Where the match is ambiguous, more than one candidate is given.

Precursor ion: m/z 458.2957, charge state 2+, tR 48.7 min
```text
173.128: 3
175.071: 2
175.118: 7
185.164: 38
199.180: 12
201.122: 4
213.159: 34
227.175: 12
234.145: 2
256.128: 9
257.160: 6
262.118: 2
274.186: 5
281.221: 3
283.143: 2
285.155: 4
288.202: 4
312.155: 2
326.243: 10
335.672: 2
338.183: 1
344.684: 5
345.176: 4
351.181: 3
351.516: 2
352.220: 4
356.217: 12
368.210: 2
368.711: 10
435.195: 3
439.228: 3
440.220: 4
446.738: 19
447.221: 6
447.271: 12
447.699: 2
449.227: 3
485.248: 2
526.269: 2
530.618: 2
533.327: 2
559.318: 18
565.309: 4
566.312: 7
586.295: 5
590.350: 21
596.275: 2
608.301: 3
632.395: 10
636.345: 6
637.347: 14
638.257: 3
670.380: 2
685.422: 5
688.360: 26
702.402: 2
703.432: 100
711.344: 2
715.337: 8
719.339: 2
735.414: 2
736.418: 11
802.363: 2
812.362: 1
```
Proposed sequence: VIIGTVVSK
Confidence: 95%
Molecular formula: C42H78N10O12 | Theoretical neutral mass: 914.5801 Da | Precursor error: -3.5 ppm | Backbone bonds with an ion: 4 of 8 | Stretches of unproven order: V1-I2, T5-V7, S8-K9
Peak labels: 173.128 -> int. TV-CO | 185.164 -> a(2) | 199.180 -> int. II-CO | 201.122 -> int. TV | 213.159 -> b(2) | 227.175 -> int. II | 234.145 -> y(2) | 326.243 -> b(3) | 352.220 -> y(7)²⁺ | 533.327 -> y(5) | 590.350 -> y(6) | 685.422 -> y(7)-H2O | 703.432 -> y(7)

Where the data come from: Digestion of the proteins employed trypsin. Acquisition: CID on LTQ Orbitrap Velos.